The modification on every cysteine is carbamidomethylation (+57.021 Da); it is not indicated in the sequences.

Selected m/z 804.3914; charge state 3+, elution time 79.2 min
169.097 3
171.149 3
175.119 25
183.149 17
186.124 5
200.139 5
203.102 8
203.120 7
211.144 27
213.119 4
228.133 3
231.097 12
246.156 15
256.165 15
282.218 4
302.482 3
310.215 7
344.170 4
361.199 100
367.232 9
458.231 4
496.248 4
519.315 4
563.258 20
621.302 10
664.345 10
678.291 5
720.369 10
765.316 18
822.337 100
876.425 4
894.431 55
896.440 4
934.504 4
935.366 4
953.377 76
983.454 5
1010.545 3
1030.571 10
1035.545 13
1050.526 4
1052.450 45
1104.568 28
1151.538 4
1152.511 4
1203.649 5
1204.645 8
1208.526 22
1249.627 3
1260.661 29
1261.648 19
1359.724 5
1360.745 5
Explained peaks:
y(2)	361.199
y(7)	822.337
y(8)	953.377
b(9)	894.431
y(9)	1052.450
b(13)	1260.661
b(11)	1104.568
internal-PL	211.144
y(1)	175.119
y(11)	1208.526
y(4)	563.258
y(6)	765.316
internal-PL-CO	183.149
internal-VGV	256.165
b(2)	231.097
internal-PLVG	367.232
a(2)	203.102
internal-PLV	310.215
b(14)	1359.724
b(12)	1203.649
y(5)	678.291
b(9)-H2O	876.425
y(8)-H2O	935.366
b(10) 2+	496.248
y(2)-NH3	344.170
internal-AP	169.097
Call: TEPLHSSAAPLVGVVMGSDSDWR - very high, 99%
PTMs: none | Molecular formula: C104H163N29O35S | Calculated monoisotopic mass: 2410.1587 Da | Bonds covered: 14 of 22 | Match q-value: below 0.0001
Likely also present: SGLTDVTTLVYPDAR [z=2] - y(2) 246.156, y(5) 621.302, y(6) 720.369, y(8) 934.504, y(9) 1035.545

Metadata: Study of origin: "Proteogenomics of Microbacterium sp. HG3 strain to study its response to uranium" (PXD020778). The material is from Microbacterium sp. Recorded for this sample: strain: HG3. The digesting enzyme was trypsin. The instrument in this experiment was Q Exactive HF.